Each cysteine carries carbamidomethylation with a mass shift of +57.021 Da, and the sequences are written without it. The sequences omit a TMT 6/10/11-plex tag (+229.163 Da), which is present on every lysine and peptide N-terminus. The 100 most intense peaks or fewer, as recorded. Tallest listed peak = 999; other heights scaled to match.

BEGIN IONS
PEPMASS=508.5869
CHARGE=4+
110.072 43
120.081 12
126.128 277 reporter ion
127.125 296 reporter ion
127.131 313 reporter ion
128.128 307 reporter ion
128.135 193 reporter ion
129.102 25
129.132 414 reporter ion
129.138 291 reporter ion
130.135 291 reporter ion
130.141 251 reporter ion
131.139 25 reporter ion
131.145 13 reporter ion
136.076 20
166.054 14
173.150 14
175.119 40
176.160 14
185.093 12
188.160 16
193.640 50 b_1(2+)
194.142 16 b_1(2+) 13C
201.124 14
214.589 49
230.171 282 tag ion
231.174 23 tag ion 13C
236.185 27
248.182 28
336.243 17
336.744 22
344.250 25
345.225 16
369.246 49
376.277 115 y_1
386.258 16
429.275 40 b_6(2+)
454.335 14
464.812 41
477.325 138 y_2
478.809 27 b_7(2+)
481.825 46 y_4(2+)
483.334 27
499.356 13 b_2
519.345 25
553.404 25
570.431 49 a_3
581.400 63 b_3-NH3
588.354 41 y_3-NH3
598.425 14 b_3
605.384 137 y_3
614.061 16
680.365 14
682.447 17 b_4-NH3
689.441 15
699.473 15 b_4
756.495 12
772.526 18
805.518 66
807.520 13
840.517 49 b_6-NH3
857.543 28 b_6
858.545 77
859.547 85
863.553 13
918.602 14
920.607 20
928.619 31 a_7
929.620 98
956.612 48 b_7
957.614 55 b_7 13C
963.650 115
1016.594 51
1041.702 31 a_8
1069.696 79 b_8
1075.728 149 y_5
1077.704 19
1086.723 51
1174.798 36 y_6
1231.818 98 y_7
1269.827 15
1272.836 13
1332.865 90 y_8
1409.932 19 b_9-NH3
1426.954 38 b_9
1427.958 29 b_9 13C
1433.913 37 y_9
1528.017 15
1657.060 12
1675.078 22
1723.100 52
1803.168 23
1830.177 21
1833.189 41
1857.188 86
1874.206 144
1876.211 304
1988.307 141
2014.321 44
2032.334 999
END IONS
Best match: RLVTTGVLKQTK (firm)
Mods: only the fixed ones | Elemental formula: C83[13C]12H170N21[15N]3O23 | Backbone bonds with an ion: 11 of 11 | Order taken from the database: none

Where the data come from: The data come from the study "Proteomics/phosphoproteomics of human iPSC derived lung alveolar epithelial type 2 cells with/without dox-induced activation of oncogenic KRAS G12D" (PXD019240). Sampled organism(s): Homo sapiens. Conditions of this sample: strain: iPSC line with NKX2-1 GFP and SFTPC tdTomato reporters; material: iPSC-derived alveolar epithelial type 2 cells; genotype: doxycycline-inducible KRAS G12D in AAVS1; extract: whole proteome; tmt mix: doxycycline vs vehicle. The digesting enzyme was trypsin. The instrument used was Q Exactive HF-X. The peak lists were processed by MaxQuant, which moves fragments of known charge to their 1+ m/z.